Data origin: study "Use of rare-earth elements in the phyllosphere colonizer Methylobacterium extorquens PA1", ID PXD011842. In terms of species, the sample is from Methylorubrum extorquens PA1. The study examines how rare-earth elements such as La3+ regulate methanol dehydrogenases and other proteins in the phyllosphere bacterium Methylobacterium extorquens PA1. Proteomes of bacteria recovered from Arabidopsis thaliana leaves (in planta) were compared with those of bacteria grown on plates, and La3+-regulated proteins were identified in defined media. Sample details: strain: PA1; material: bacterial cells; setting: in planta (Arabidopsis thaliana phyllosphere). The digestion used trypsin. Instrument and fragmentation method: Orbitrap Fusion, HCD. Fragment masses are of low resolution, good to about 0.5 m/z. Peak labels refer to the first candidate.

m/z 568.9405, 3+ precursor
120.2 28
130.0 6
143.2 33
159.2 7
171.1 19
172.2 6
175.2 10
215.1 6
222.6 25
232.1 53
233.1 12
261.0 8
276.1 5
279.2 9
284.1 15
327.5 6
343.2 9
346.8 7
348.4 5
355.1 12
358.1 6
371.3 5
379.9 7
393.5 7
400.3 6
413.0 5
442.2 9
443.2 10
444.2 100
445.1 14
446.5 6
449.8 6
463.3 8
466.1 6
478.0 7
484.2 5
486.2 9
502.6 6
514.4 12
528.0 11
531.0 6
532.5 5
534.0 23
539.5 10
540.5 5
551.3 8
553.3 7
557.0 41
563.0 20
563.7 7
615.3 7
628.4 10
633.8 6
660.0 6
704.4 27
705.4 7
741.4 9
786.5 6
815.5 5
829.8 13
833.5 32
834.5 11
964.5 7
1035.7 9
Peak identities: 444.2 y4; 232.1 y2; 143.2 a2; 833.5 y7; 120.2 F immonium; 704.4 y6; 222.6 y4^2; 563.0 prec-H2O^3; 171.1 b2; 445.1 y4 iso1; 834.5 y7 iso1; 175.2 y1; 741.4 b7; 1035.7 y9; 279.2 y5^2; 705.4 y6 iso1; 964.5 y8; 159.2 W immonium; 660.0 y11^2; 215.1 y2-NH3; 371.3 b7^2; 484.2 b5
Sequence: GLESPWAMEFLPDGR
Estimated confidence: 99%
Modifications: none | Formula: C77H113N19O23S | Matched intensity: 54% | Bonds covered: 11 of 14 | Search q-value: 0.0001 | Order not fixed by the main ion series: G1-L2, E3-S4, P12-D13